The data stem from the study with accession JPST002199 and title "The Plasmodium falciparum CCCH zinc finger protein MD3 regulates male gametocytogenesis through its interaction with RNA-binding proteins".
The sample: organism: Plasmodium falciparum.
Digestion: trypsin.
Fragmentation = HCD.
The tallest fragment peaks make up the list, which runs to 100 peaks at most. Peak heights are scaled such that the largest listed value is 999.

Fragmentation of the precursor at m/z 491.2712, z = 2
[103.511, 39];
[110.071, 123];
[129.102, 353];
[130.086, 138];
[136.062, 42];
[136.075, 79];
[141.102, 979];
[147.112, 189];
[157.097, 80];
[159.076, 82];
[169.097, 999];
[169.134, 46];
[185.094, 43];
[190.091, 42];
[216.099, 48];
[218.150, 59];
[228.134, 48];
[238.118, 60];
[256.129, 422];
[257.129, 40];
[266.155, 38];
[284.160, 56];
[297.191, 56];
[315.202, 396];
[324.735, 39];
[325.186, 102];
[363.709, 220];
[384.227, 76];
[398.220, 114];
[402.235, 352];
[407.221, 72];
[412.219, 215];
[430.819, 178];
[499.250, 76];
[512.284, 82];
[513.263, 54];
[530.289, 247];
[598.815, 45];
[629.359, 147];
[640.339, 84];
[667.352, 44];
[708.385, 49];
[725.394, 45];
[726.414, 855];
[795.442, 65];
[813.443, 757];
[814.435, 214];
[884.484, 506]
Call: PASPVQSPAK (confidence 0.99)
Modifications: none | Formula: C43H72N12O14 | Theoretical neutral mass: 980.5291 Da | Mass error: -1.3 ppm | Order not fixed by the main ion series: none
Ion assignments: 129.10 [y1-H2O] | 130.09 [y1-NH3] | 141.10 [a2] | 147.11 [y1] | 157.10 [internal SP-CO] | 159.08 [internal AS] | 169.10 [b2] | 185.09 [internal SP] | 216.10 [internal QS] | 218.15 [y2] | 228.13 [a3] | 238.12 [b3-H2O] | 256.13 [b3] | 284.16 [internal SPV] | 297.19 [y3-H2O] | 315.20 [y3] | 325.19 [internal PVQ] | 363.71 [y7++] | 384.23 [y4-H2O] | 398.22 [y8-H2O++] | 402.24 [y4] | 407.22 [y8++] | 412.22 [internal SPVQ] | 512.28 [y5-H2O] | 513.26 [y5-NH3] | 530.29 [y5] | 629.36 [y6] | 726.41 [y7] | 795.44 [y8-H2O] | 813.44 [y8] | 884.48 [y9]